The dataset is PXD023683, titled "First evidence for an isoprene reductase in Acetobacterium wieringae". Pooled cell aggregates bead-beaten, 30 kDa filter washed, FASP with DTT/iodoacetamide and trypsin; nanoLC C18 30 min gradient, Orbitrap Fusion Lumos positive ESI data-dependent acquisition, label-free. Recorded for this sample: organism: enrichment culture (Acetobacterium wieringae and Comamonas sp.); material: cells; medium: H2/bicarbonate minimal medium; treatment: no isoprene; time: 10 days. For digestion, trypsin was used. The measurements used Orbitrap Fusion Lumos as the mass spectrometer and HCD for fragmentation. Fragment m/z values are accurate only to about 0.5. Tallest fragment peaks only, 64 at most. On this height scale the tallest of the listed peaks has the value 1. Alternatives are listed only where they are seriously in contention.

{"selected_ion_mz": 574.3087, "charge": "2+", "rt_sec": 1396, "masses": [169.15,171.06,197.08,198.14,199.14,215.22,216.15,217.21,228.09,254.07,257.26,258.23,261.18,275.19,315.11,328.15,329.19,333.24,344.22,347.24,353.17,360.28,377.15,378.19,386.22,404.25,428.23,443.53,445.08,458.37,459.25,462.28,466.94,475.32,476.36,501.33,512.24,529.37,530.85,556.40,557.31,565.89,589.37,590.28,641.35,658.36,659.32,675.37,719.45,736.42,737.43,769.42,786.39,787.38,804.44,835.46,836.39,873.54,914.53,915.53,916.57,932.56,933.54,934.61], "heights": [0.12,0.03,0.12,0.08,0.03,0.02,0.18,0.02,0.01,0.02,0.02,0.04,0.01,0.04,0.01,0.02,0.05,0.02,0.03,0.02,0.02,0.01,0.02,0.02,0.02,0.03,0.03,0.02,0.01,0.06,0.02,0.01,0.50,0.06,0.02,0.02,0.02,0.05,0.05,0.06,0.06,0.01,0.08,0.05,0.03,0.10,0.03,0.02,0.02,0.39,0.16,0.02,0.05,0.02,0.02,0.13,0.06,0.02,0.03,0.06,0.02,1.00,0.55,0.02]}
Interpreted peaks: b2 (216.15) | y2-17 (258.23) | y2 (275.19) | y3-18 (386.22) | y3 (404.25) | y8^2+ (466.94) | y4 (475.32) | y4 M+1 (476.36) | y9^2+ (530.85) | y5 (589.37) | y6-17 (719.45) | y6 (736.42) | y6 M+1 (737.43) | y7 (835.46) | y7 M+1 (836.39) | b8 (873.54) | y8-18 (914.53) | y8-17 (915.53) | y8-17 M+1 (916.57) | y8 (932.56) | y8 M+1 (933.54)
Best match: SKPVFNAEQK
Posterior probability: 99%
Other contenders: nothing close
Mods: none; Molecular formula: C51H82N14O16; Mass error: -0.4 ppm; Matched intensity: 70%; Cleavages seen: 8 of 9; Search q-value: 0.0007